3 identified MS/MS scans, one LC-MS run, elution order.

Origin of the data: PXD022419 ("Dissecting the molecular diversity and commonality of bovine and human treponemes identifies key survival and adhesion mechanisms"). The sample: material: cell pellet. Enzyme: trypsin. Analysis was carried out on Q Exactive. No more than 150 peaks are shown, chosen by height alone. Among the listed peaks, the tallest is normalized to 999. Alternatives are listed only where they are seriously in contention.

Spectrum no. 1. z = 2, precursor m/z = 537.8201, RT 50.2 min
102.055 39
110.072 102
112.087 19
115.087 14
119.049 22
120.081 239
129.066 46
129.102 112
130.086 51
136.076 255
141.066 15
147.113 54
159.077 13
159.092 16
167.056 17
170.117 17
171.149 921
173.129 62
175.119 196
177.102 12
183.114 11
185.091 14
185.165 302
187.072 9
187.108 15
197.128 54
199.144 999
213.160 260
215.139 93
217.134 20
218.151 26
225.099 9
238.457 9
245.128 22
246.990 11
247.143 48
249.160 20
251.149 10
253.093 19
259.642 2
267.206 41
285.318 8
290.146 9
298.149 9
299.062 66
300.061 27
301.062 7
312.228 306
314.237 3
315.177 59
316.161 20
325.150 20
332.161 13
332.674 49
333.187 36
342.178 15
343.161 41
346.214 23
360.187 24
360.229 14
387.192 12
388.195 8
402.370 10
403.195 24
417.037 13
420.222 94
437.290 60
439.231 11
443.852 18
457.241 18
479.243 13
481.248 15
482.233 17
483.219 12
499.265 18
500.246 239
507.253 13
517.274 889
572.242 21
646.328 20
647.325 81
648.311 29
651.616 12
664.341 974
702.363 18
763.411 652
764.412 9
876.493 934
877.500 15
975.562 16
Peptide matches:
- VVLVFPSGTR (99%)
Share of listed intensity explained: 81%
Fragment assignments: 112.087 is R-NH3 immonium | 120.081 is F immonium | 141.066 is internal GT-H2O | 159.077 is internal GT | 171.149 is a2 | 175.119 is y1 | 185.091 is internal PS | 185.165 is internal VL-CO | 199.144 is b2 | 213.160 is internal VL | 217.134 is internal FP-CO | 245.128 is internal FP | 247.143 is internal VF | 312.228 is b3 | 315.177 is y3-H2O | 316.161 is y3-NH3 | 332.161 is internal FPS | 332.674 is y6^2 | 333.187 is y3 | 343.161 is internal PSGT | 360.229 is internal LVF | 403.195 is y4-NH3 | 420.222 is y4 | 499.265 is y5-H2O | 500.246 is y5-NH3 | 517.274 is y5 | 646.328 is y6-H2O | 664.341 is y6 | 763.411 is y7 | 764.412 is y7 isotope | 876.493 is y8 | 877.500 is y8 isotope | 975.562 is y9

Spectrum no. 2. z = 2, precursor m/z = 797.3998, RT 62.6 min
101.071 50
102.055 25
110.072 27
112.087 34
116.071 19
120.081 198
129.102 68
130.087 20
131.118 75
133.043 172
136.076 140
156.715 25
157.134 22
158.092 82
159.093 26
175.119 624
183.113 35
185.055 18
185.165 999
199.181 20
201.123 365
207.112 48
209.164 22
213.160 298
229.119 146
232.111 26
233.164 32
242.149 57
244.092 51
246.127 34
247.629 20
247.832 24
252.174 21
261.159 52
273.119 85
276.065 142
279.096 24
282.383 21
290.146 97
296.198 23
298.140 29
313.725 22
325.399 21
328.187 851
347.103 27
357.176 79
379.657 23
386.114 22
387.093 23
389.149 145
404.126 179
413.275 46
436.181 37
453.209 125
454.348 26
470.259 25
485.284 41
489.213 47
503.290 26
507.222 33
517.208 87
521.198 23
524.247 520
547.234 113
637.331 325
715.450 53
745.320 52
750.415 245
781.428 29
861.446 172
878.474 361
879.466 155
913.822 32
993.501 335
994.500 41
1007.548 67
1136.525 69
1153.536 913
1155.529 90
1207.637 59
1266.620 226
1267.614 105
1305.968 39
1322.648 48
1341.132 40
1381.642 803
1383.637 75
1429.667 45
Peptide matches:
- VIDIC(cam)DQLIAYDR (99%)
Share of listed intensity explained: 80%
Fragment assignments: 101.071 is Q immonium | 112.087 is R-NH3 immonium | 133.043 is C(cam) immonium | 136.076 is Y immonium | 158.092 is y1-NH3 | 175.119 is y1 | 185.165 is a2 | 201.123 is internal ID-CO | 213.160 is b2 | 229.119 is internal ID | 242.149 is internal QL | 244.092 is internal DQ | 273.119 is y2-NH3 | 276.065 is internal C(cam)D | 279.096 is internal YD | 290.146 is y2 | 328.187 is b3 | 357.176 is internal DQL | 389.149 is internal DIC(cam) | 404.126 is internal C(cam)DQ | 436.181 is y3-NH3 | 453.209 is y3 | 470.259 is internal DQLI | 507.222 is y4-NH3 | 517.208 is internal IC(cam)DQ | 524.247 is y4 | 637.331 is y5 | 750.415 is y6 | 861.446 is y7-NH3 | 878.474 is y7 | 993.501 is y8 | 994.500 is y8 isotope | 1153.536 is y9 | 1266.620 is y10 | 1267.614 is y10 isotope | 1381.642 is y11

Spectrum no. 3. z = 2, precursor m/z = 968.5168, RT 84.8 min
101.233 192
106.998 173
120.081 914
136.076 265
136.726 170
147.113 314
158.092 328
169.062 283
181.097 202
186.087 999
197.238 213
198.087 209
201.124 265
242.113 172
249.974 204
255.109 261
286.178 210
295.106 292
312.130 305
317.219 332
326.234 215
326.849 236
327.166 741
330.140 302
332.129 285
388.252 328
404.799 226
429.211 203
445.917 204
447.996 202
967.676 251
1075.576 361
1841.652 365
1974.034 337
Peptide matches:
- NASGVTLAFTAAEMALAGIK (90%)
Share of listed intensity explained: 54%
Fragment assignments: 120.081 is F immonium | 147.113 is y1 | 158.092 is a2 | 169.062 is b2-NH3 | 186.087 is b2 | 201.124 is internal VT | 255.109 is b3-H2O | 286.178 is internal TLA | 312.130 is b4-H2O | 317.219 is y3 | 330.140 is b4 | 332.129 is internal AEM | 388.252 is y4 | 429.211 is b5 | 1075.576 is y11